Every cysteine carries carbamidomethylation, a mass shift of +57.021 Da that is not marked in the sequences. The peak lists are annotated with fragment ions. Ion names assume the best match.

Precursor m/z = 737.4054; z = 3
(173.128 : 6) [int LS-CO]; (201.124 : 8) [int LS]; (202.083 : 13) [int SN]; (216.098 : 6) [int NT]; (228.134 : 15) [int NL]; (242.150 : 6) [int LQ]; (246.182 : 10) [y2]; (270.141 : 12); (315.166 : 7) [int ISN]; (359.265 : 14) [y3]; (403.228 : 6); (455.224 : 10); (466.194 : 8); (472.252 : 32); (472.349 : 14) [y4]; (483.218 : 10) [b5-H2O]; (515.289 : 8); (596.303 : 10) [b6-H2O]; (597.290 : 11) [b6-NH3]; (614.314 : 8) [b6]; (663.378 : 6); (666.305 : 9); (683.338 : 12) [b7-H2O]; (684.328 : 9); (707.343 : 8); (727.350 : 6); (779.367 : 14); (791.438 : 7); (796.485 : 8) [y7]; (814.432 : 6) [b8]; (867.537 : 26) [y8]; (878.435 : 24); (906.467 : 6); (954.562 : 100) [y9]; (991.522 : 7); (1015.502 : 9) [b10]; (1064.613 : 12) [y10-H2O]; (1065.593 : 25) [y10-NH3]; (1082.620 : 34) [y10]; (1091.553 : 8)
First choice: VGNTELSISNLQSAD[-18.0106]QVLLVK
Match probability: 0.85
Alternatives: nothing close
Modifications: dehydration on D15; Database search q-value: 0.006; Protein match: T9SS sorting signal type C domain-containing protein (SAMN05444388_1341, A0A1M5WDX0); Residues: 426-446; Measured neutral mass: 2209.194 Da; Order taken from the database: V1-L6, S7-I8, S9-N10, D15-V17, V20-K21

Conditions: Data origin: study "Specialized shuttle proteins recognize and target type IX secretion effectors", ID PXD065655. Sample source (organism): Flavobacterium johnsoniae. The sample: strain: CJ1827 (streptomycin-resistant derivative of ATCC 17061); material: cell lysate; medium: Casitone Yeast Extract (CYE); extract: anti-GFP co-immunoprecipitation after DSSO cross-linking. Digestion of the proteins employed trypsin. The instrument in this experiment was Q Exactive Plus. The peak lists were processed by MaxQuant, which moves fragments of known charge to their 1+ m/z.